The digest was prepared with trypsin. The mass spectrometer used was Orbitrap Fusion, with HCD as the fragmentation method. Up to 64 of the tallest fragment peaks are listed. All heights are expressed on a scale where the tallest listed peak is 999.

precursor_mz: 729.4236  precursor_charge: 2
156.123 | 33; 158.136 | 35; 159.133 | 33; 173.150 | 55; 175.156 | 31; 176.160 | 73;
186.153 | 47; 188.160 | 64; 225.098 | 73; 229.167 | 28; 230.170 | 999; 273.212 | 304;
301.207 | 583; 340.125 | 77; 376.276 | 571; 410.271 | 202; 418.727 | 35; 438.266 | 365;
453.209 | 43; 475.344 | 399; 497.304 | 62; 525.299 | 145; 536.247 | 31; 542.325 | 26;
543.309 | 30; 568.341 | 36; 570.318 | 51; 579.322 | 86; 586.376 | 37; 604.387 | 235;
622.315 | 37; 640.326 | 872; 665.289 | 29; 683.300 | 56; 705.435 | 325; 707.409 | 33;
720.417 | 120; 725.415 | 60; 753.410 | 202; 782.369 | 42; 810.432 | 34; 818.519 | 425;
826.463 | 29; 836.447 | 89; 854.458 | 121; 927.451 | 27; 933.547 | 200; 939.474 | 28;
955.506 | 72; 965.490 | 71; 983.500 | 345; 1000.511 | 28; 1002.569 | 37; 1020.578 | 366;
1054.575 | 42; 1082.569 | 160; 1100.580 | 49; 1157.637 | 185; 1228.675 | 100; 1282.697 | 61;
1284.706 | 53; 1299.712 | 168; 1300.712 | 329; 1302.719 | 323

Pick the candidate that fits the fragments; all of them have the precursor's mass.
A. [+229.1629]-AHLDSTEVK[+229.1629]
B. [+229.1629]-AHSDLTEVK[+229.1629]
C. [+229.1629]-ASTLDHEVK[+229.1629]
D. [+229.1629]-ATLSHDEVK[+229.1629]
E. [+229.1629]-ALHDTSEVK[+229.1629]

It's B: [+229.1629]-AHSDLTEVK[+229.1629]. Matched ions (b and y): 13 for A, 17 for B, 9 for C, 9 for D and 9 for E.

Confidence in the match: secure
Marked peaks:
225.10: int(HS)
230.17: intact tag
273.21: a1
301.21: b1
340.13: int(HSD)
376.28: y1
410.27: a2
418.73: b6-H2O 2+
438.27: b2
453.21: int(HSDL)
475.34: y2
497.30: a3
525.30: b3
570.32: y8-H2O 2+
579.32: y8 2+
586.38: y3-H2O
604.39: y3
622.32: b4-H2O
640.33: b4
705.44: y4
720.42: precursor-H2O 2+
725.42: a5
753.41: b5
818.52: y5
826.46: a6
836.45: b6-H2O
854.46: b6
933.55: y6
955.51: a7
965.49: b7-H2O
983.50: b7
1002.57: y7-H2O
1020.58: y7
1054.58: a8
1082.57: b8
1157.64: y8